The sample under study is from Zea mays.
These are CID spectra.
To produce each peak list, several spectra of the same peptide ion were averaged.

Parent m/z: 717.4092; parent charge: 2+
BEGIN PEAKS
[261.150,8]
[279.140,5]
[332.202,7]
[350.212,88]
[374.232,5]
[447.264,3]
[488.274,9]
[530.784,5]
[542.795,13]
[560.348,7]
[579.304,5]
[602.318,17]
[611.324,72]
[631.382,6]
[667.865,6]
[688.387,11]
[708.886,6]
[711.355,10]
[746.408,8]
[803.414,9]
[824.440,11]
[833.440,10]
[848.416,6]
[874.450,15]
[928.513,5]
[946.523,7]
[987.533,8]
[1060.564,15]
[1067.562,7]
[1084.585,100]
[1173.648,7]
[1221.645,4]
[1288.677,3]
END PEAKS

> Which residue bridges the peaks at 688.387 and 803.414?
Peak-to-peak difference 115.027; matches aspartate (D), residue mass 115.027.

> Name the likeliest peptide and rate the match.
VLHPIADSININK
Probability: 99%

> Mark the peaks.
y10 (1084.585) | b3 (350.212) | y11²⁺ (611.324) | y11-H2O²⁺ (602.318) | y8 (874.450) | b10 (1060.564) | y10²⁺ (542.795) | y6 (688.387) | b8 (833.440) | y4 (488.274) | y7 (803.414) | y9 (987.533) | y2 (261.150) | b7 (746.408) | y10-NH3 (1067.562) | b9 (946.523) | b5 (560.348) | b11 (1173.648) | b3-H2O (332.202) | prec-NH3²⁺ (708.886) | b6 (631.382) | y12²⁺ (667.865) | y3 (374.232) | b10²⁺ (530.784) | b9-H2O (928.513) | y11 (1221.645) | b4 (447.264)

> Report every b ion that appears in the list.
b3, b4, b5, b6, b7, b8, b9, b10 and b11.